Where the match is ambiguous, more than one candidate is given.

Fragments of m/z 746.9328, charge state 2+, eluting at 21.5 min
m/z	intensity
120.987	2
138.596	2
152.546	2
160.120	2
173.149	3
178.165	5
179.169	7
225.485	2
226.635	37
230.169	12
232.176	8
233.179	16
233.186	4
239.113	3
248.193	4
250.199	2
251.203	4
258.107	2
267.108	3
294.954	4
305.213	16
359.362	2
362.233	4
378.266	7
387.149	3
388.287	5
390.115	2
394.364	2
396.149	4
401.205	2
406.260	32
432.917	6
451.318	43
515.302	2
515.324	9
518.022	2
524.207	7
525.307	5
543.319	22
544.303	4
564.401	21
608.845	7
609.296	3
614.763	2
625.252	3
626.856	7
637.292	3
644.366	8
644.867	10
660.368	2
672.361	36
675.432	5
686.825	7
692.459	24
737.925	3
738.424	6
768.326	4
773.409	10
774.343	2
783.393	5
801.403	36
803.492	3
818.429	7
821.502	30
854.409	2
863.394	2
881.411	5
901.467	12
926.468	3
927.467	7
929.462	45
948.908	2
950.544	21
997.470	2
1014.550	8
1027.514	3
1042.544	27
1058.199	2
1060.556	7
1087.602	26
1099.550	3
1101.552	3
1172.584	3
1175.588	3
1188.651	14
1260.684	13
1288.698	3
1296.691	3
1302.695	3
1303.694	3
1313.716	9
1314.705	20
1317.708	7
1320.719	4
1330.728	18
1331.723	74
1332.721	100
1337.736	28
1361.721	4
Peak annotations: 239.113 HE-CO internal; 258.107 EQ internal; 267.108 HE internal; 305.213 tag ion; 378.266 a1+; 387.149 EEQ internal; 396.149 HEE internal; 401.205 b4++; 406.260 b1+; 451.318 y1+; 515.324 a2+; 524.207 HEEQ internal; 525.307 b2-H2O+; 543.319 b2+; 544.303 y6++; 564.401 y2+; 644.366 a3+; 672.361 b3+; 675.432 y3-NH3+; 692.459 y3+; 737.925 precursor-H2O++; 738.424 precursor-NH3++; 773.409 a4+; 783.393 b4-H2O+; 801.403 b4+; 803.492 y4-H2O+; 821.502 y4+; 901.467 a5+; 929.462 b5+; 950.544 y5+; 1014.550 a6+; 1042.544 b6+; 1087.602 y6+
Shortlist:
1. [TMTpro]-THEEQLK[TMTpro] | firm
Modifications: a TMTpro tag on the N-terminus and a TMTpro tag on K7
Calculated monoisotopic mass: 1491.8542 Da
Intensity explained: 47%
Backbone bonds with an ion: 6 of 6
Organism: Mus musculus
Neutral mass: 1491.851 Da
Stretches of unproven order: none

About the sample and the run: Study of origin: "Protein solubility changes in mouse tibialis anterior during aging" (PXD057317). Organism: Mus musculus. Protease: trypsin. Note that the data were acquired on Orbitrap Exploris 480 with HCD fragmentation.